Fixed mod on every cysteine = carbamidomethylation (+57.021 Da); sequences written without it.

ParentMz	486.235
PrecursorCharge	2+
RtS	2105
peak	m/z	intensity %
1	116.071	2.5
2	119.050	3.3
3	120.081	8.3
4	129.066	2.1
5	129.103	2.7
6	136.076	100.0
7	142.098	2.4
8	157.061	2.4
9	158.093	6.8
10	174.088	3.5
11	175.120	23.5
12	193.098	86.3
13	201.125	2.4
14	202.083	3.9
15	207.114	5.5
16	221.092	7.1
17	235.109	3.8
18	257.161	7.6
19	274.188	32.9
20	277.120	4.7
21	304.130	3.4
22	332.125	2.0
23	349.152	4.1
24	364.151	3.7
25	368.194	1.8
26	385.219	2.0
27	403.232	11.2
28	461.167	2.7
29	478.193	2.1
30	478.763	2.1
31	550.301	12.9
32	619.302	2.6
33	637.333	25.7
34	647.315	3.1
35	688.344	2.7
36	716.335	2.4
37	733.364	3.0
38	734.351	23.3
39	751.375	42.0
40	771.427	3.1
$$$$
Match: GYNSFEVR [0.99]
Modifications: none
Formula: C43H62N12O14
Monoisotopic mass: 970.4508 Da
Share of listed intensity explained: 91%
Cleavages seen: 6 of 7
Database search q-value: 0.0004
Precursor neutral mass: 970.455 Da
Fragment assignments:
| m/z | ion |
|---|---|
| 120.081 | imm(F) |
| 136.076 | imm(Y) |
| 158.093 | y1-NH3 |
| 174.088 | int NS-CO |
| 175.120 | y1 |
| 193.098 | a2 |
| 202.083 | int NS |
| 207.114 | int SF-CO |
| 221.092 | b2 |
| 235.109 | int SF |
| 257.161 | y2-NH3 |
| 274.188 | y2 |
| 277.120 | int FE |
| 349.152 | int NSF |
| 364.151 | int SFE |
| 385.219 | y3-H2O |
| 403.232 | y3 |
| 478.193 | int NSFE |
| 550.301 | y4 |
| 637.333 | y5 |
| 733.364 | y6-H2O |
| 734.351 | y6-NH3 |
| 751.375 | y6 |

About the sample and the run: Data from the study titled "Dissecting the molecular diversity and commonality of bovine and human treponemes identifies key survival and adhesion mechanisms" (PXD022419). Conditions of this sample: organism: Treponema sp. T19; material: cell pellet. Cleavage enzyme: trypsin. Instrument for these spectra: Q Exactive.